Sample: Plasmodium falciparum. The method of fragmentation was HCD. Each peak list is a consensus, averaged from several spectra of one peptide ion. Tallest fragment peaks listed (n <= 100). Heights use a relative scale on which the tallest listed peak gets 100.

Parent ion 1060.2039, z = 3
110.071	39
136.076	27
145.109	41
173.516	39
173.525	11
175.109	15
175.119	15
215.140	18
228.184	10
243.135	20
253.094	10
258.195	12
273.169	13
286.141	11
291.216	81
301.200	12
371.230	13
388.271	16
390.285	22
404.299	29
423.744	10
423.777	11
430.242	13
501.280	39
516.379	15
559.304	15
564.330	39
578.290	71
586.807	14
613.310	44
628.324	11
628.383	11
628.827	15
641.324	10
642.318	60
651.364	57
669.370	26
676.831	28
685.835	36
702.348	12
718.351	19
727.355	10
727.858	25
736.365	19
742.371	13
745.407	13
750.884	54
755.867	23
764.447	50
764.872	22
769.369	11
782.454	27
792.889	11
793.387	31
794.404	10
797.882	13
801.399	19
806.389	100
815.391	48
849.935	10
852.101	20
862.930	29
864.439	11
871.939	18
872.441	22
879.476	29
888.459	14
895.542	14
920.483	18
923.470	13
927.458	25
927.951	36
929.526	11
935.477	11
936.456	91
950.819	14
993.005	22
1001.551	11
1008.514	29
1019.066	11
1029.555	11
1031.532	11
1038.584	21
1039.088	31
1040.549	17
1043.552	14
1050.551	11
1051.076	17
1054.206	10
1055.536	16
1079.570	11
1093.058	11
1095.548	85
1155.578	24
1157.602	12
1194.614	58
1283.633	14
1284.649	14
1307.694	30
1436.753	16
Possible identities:
* (itraq4)-VK(itraq4)SYC(cam)NDQSTGTLEIVSEDLSC(cam)LK(itraq4), probability 0.99
Mods: an iTRAQ 4-plex tag on the N-terminus, an iTRAQ 4-plex tag on K2, carbamidomethylation on C5, carbamidomethylation on C22 and an iTRAQ 4-plex tag on K24
Elemental formula: C126[13C]9H224N33[15N]3O47S2
Calculated monoisotopic mass: 3177.5899 Da
Intensity explained: 57%
Residues whose order the peaks leave open: V1-K2, S3-N6
Fragment assignments:
mz,ion
806.39,b12-H2O++
936.46,b14++
1095.55,y8
291.22,y1
578.29,b7++
642.32,b8++
1194.61,y9
651.36,y4
764.45,y5
815.39,b12++
145.11,intact tag
564.33,y3
927.95,b14-NH3++
685.84,b9++
1307.69,y10
1008.51,y7
404.30,y2
879.48,y6
862.93,b13-H2O++
676.83,b9-H2O++
136.08,Imm-Y
927.46,b14-H2O++
1155.58,b7
755.87,b11-H2O++
764.87,b11++
993.01,b15++
872.44,b13++ 13C
243.14,internal LE
736.37,b10++
215.14,internal TL
871.94,b13++
1040.55,b6
1436.75,y11
516.38,b2
1284.65,b8 13C
1283.63,b8
1054.21,precursor-H2O+++
727.36,b10-H2O++